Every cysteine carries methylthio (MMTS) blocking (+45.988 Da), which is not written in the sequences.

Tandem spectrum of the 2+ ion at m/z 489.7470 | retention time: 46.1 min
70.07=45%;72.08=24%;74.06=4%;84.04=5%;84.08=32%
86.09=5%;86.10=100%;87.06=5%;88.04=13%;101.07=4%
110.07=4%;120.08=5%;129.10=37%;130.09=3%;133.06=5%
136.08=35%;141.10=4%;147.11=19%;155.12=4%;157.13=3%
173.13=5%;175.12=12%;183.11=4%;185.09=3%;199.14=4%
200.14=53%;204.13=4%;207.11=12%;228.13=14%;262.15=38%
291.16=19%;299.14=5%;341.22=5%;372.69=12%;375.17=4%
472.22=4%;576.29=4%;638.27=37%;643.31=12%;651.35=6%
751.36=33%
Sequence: NLLSSSDSR
Estimated probability: 0.90
Mass error: +1.7 ppm; Share of listed intensity explained: 48%; Bonds covered: 4 of 8; Taxon: Saccharomyces cerevisiae; Measured neutral mass: 977.479 Da
Marked peaks:
86.10 → imm(L/I)
200.14 → a2
262.15 → y2
638.27 → y6
751.36 → y7
228.13 → b2
88.04 → imm(D)
175.12 → y1
87.06 → a1
341.22 → b3

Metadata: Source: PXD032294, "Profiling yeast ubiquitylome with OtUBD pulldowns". The sample analysed here came from Saccharomyces cerevisiae. Cleaved with trypsin. Instrument used: Q Exactive.